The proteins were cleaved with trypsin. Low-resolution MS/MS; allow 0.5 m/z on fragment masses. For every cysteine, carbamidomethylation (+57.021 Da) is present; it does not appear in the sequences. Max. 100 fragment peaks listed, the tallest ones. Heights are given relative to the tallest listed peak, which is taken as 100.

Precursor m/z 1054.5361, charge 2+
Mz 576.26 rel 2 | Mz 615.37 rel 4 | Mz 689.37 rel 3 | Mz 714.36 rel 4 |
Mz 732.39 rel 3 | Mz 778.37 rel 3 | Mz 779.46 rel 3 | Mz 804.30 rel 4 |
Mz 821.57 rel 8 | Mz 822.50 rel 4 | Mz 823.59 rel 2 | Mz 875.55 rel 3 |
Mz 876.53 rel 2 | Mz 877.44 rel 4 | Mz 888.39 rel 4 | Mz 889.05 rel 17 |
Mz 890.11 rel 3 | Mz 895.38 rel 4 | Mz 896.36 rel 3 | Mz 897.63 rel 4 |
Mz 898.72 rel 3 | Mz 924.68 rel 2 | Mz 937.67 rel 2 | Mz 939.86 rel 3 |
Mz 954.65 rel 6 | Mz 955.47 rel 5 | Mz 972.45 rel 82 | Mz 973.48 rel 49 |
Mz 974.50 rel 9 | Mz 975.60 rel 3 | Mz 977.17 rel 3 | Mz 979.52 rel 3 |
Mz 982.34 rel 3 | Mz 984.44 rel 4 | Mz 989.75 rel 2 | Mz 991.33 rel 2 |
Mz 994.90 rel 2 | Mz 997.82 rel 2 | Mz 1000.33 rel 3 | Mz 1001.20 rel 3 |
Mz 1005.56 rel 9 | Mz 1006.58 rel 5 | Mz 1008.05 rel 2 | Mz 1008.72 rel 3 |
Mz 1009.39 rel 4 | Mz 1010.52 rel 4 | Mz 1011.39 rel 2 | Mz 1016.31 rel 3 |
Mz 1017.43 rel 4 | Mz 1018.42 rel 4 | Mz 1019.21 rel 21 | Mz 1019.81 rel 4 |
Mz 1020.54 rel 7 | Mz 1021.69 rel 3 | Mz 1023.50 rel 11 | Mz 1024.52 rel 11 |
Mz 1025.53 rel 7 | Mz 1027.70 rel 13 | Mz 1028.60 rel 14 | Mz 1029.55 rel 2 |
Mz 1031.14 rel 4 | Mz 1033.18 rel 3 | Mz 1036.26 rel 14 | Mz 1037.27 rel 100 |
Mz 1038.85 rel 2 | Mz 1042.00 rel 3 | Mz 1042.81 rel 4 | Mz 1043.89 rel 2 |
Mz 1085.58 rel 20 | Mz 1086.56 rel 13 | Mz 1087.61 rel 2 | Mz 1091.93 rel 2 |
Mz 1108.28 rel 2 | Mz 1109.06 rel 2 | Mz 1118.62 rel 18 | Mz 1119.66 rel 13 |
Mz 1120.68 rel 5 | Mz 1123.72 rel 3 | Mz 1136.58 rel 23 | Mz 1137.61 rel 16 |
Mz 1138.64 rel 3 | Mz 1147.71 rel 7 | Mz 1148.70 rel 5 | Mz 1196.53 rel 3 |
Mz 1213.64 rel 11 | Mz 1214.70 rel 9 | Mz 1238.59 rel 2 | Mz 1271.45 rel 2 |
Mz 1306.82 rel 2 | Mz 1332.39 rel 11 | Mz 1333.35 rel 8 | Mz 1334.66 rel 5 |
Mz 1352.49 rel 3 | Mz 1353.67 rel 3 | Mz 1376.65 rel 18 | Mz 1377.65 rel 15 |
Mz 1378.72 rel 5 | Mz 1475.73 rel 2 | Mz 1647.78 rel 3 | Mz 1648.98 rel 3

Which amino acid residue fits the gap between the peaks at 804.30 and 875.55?
With a residue mass of 71.04, alanine (A) matches the gap of 71.25.

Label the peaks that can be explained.
576.26  y5
615.37  b6-H2O
689.37  y6
714.36  b7-H2O
732.39  b7
804.30  y7
875.55  y8
877.44  b8-H2O
889.05  y16-H2O²⁺
895.38  b8
896.36  b8+i
972.45  y9
973.48  y9+i
1023.50  b9
1085.58  y10
1086.56  y10+i
1118.62  b10-H2O
1119.66  b10-H2O+i
1136.58  b10
1137.61  b10+i
1196.53  y11-NH3
1213.64  y11
1214.70  y11+i
1376.65  y12
1377.65  y12+i
1475.73  y13
1647.78  y15

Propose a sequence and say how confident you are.
- VTIFGDVYQLPADLQDSAR (confidence 99%)

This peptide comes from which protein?
CREG-like beta-barrel domain-containing protein (CHLRE_12g520200v5, A8J605), residues 201 to 219.